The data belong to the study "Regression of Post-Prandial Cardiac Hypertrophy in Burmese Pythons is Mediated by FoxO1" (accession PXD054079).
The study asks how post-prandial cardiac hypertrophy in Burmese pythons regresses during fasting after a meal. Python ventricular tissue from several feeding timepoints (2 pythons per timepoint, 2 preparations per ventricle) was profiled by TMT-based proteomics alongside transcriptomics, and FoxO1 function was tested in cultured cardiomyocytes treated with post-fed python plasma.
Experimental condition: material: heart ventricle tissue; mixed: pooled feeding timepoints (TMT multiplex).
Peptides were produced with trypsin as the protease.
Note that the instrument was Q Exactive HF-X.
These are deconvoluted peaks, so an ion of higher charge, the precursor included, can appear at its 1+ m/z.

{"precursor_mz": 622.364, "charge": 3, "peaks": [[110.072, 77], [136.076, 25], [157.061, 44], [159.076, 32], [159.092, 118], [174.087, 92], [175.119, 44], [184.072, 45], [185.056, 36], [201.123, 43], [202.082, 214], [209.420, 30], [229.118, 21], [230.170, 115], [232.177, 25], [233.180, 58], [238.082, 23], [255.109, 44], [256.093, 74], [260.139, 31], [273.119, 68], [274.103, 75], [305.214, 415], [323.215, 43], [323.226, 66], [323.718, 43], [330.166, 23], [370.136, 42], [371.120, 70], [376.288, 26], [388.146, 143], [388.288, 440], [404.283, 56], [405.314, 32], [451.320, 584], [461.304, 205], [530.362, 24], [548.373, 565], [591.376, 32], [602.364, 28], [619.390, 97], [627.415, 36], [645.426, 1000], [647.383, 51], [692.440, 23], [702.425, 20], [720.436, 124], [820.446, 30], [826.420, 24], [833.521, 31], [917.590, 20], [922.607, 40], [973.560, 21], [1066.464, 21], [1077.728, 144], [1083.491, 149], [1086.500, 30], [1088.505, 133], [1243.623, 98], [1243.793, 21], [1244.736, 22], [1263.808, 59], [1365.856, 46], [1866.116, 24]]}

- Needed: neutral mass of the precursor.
  The calculation (m/z − 1.00728) × 3 returns 1864.070 Da.

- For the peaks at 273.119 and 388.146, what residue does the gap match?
  gap=115.027; residue=aspartate (D); residue mass=115.027

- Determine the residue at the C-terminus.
  K (lysine).

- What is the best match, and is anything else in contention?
  #1 NSADLTWK[TMTpro]PPK[TMTpro] - 99%

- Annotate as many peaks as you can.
  159.076: int SA | 159.092: W immonium | 174.087: a2 | 184.072: b2-H2O | 185.056: b2-NH3 | 201.123: int DL-CO | 202.082: b2 | 229.118: int DL | 255.109: b3-H2O | 256.093: b3-NH3 | 273.119: b3 | 274.103: int SAD | 305.214: intact tag | 323.215: y3²⁺ | 330.166: int DLT | 370.136: b4-H2O | 371.120: b4-NH3 | 388.146: b4 | 451.320: y1 | 530.362: y2-H2O | 548.373: y2 | 619.390: int WK[TMTpro] | 627.415: y3-H2O | 645.426: y3 | 702.425: int TWK[TMTpro]-H2O | 720.436: int TWK[TMTpro] | 833.521: int LTWK[TMTpro] | 1077.728: y4 | 1263.808: y5

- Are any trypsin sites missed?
  No site was missed.

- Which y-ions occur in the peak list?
  y1, y2, y3, y4 and y5.

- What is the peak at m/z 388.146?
  mz=388.146; ion=b4; description=the first 4 residues (NSAD), charge 1+